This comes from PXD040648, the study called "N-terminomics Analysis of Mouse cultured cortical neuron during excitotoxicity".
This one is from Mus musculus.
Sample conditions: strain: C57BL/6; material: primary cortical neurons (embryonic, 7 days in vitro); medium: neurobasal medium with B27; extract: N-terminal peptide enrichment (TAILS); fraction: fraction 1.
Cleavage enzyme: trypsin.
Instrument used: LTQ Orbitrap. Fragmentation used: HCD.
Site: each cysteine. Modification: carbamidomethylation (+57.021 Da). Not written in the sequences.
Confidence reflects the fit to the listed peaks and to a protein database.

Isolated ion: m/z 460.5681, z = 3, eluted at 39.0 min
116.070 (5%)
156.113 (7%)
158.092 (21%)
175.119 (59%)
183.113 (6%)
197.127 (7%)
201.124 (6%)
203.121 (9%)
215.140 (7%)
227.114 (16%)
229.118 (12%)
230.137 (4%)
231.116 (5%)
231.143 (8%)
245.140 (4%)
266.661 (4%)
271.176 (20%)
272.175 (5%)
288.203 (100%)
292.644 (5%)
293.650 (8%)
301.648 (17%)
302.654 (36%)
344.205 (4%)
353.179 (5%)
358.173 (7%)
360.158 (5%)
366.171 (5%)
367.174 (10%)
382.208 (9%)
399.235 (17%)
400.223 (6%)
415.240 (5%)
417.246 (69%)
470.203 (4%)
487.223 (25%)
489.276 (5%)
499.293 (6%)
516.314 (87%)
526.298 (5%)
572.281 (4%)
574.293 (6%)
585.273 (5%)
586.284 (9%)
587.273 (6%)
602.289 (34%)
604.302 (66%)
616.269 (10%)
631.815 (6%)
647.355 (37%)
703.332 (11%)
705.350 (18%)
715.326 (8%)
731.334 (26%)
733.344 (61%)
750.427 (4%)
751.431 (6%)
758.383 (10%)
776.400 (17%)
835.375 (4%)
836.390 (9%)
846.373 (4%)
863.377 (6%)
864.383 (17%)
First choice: [+28.0313]-SDIYPELMDLR 75%; else [+28.0313]-SDIYPEMLDLR 10%
The peaks leave doubt about the order of one residue pair.
Observed mass: 1378.682 Da
Assigned peaks (top candidate):
116.070 (5%) <b1>
156.113 (7%) <?>
158.092 (21%) <y1-NH3>
175.119 (59%) <y1>
183.113 (6%) <?>
197.127 (7%) <?>
201.124 (6%) <internal DI-CO>
203.121 (9%) <?>
215.140 (7%) <?>
227.114 (16%) <?>
229.118 (12%) <internal DI>
230.137 (4%) <?>
231.116 (5%) <?>
231.143 (8%) <?>
245.140 (4%) <?>
266.661 (4%) <?>
271.176 (20%) <y2-NH3>
272.175 (5%) <?>
288.203 (100%) <y2>
292.644 (5%) <?>
293.650 (8%) <?>
301.648 (17%) <?>
302.654 (36%) <?>
344.205 (4%) <?>
353.179 (5%) <?>
358.173 (7%) <?>
360.158 (5%) <internal LMD>
366.171 (5%) <?>
367.174 (10%) <?>
382.208 (9%) <?>
399.235 (17%) <?>
400.223 (6%) <?>
415.240 (5%) <?>
417.246 (69%) <?>
470.203 (4%) <?>
487.223 (25%) <?>
489.276 (5%) <?>
499.293 (6%) <?>
516.314 (87%) <?>
526.298 (5%) <?>
572.281 (4%) <?>
574.293 (6%) <?>
585.273 (5%) <?>
586.284 (9%) <b5-H2O>
587.273 (6%) <?>
602.289 (34%) <?>
604.302 (66%) <b5>
616.269 (10%) <?>
631.815 (6%) <?>
647.355 (37%) <y5>
703.332 (11%) <?>
705.350 (18%) <a6>
715.326 (8%) <b6-H2O>
731.334 (26%) <?>
733.344 (61%) <b6>
750.427 (4%) <?>
751.431 (6%) <?>
758.383 (10%) <y6-H2O>
776.400 (17%) <y6>
835.375 (4%) <?>
836.390 (9%) <?>
846.373 (4%) <?>
863.377 (6%) <?>
864.383 (17%) <?>